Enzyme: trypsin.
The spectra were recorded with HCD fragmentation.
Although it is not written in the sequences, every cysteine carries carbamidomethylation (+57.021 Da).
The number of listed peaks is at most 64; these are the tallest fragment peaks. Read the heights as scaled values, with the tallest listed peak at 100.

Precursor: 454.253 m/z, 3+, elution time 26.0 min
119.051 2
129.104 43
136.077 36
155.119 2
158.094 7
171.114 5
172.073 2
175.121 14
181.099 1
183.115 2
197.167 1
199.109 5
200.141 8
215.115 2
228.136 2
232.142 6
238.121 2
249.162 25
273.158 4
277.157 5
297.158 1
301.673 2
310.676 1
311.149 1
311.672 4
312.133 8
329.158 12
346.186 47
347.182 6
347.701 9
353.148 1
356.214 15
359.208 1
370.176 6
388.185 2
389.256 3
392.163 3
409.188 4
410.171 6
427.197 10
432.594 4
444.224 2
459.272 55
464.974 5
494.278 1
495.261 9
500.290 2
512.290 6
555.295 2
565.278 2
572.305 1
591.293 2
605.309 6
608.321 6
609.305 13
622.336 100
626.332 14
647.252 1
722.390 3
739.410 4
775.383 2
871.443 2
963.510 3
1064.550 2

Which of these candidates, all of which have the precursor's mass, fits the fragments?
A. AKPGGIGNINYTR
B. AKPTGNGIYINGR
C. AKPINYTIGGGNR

Answer: B

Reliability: high, 90%
Could also be: AKPTGGNIYINGR (very low, 10%)
Assignments, assuming the first: 136.08: imm(Y), 158.09: y1-NH3, 171.11: internal-GI, 172.07: internal-GN, 175.12: y1, 181.10: internal-PT-H2O, 183.12: b2-NH3, 199.11: internal-PT, 200.14: b2, 215.12: y2-NH3, 228.14: b5++, 232.14: y2, 249.16: internal-IY-CO, 277.16: internal-IY, 311.67: y5++, 329.16: y3-NH3, 346.19: y3, 370.18: internal-PTGN, 427.20: internal-PTGNG, 459.27: y4, 572.31: y11-H2O++, 605.31: y5-NH3, 608.32: b7-H2O, 609.31: b7-NH3, 622.34: y5, 626.33: b7, 722.39: b8-NH3, 739.41: b8, 963.51: y9, 1064.55: y10